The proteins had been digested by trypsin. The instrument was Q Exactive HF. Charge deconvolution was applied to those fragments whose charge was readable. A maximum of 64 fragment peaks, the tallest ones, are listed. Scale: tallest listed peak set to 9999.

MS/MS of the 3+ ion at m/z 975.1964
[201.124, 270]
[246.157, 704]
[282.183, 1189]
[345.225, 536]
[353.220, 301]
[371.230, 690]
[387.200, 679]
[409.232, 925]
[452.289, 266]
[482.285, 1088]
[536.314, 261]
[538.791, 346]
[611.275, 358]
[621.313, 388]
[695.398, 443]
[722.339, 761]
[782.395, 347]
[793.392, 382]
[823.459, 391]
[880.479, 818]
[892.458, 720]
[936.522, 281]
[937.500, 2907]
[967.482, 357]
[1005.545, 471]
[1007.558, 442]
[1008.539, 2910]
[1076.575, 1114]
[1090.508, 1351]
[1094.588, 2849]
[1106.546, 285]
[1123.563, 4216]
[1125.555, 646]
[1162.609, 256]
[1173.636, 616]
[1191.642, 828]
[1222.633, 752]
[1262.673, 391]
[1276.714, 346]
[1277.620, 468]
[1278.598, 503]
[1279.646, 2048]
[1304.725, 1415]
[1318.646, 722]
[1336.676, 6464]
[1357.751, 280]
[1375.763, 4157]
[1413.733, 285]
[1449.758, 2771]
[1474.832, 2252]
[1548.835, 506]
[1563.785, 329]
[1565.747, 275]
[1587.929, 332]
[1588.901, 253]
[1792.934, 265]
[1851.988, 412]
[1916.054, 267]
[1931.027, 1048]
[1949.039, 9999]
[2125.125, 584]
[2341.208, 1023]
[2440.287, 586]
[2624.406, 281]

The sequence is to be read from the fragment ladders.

For the precursor at m/z 975.1964 in charge state 3+, the neutral mass is 2922.567 Da.

y series (read from the C-terminus; start 19.018, water plus a proton):
y2 246.157: +227.139 = a gap consistent with A + R, or L/I + N, or Q + V
y3 345.225: +99.068 = V
y4 482.285: +137.060 = H
y6 695.398: +213.113 = a gap consistent with G + R, or N + V
y7 823.459: +128.061 = Q
y8 880.479: +57.020 = G
y9 937.500: +57.021 = G
y10 1008.539: +71.039 = A
y11 1123.563: +115.024 = D
y12 1222.633: +99.070 = V
y13 1279.646: +57.013 = G
y14 1336.676: +57.030 = G
y15 1449.758: +113.082 = L/I
y16 1548.835: +99.077 = V
y ion 2125.125: +576.290 = a gap, left open
y ion 2341.208: +216.083 = a gap consistent with D + T, or E + S
y ion 2440.287: +99.079 = V
y ion 2624.406: +184.119 = a gap consistent with A + L/I
Subtract the last y ion from the whole peptide (MH+): 299.17 = a gap consistent with L/I + W

b series (read from the N-terminus; start 1.007, a proton):
b2 201.124: +200.117 = a gap consistent with L/I + S, or T + V
b4 371.230: +170.106 = a gap consistent with A + V, or G + L/I
b ion 936.522: +565.292 = a gap, left open
b ion 1007.558: +71.036 = A
b ion 1094.588: +87.030 = S
b ion 1191.642: +97.054 = P
b ion 1304.725: +113.083 = L/I
b ion 1375.763: +71.038 = A
b ion 1474.832: +99.069 = V
b ion 1587.929: +113.097 = L/I
b ion 1916.054: +328.125 = a gap, left open

From b 201.124, y 2624.406 and the neutral mass: 99.05 = V
From b 371.230, y 2624.406 and the neutral mass: 71.05 = A
From b 371.230, y 2440.287 and the neutral mass: 113.06 = L/I
From b 936.522, y 2125.125 and the neutral mass: 137.07 = H

From these steps alone: <200.117>VALV<216.083>HASPLAVLGGVDAGGQ<213.113>HV<227.139>. I and L are not distinguished.

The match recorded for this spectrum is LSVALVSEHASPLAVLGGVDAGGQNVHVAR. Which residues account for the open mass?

LS weighs 200.116, for the gap of 200.117.
SE weighs 216.075, for the gap of 216.083.
NV weighs 213.111, for the gap of 213.113.
AR weighs 227.138, for the gap of 227.139.
Whole peptide: calculated 2922.568 Da, measured 2922.567.

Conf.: 0.99
Fragment matches: 201.124 b2, 246.157 y2, 282.183 b3-H2O, 345.225 y3, 353.220 b4-H2O, 371.230 b4, 482.285 y4, 538.791 b11-H2O++, 695.398 y6, 823.459 y7, 880.479 y8, 936.522 b9, 937.500 y9, 1007.558 b10, 1008.539 y10, 1076.575 b11-H2O, 1094.588 b11, 1106.546 y11-NH3, 1123.563 y11, 1173.636 b12-H2O, 1191.642 b12, 1222.633 y12, 1279.646 y13, 1304.725 b13, 1336.676 y14, 1357.751 b14-H2O, 1375.763 b14, 1449.758 y15, 1474.832 b15, 1548.835 y16, 1587.929 b16, 1916.054 b20, 2125.125 y22, 2341.208 y24, 2440.287 y25, 2624.406 y27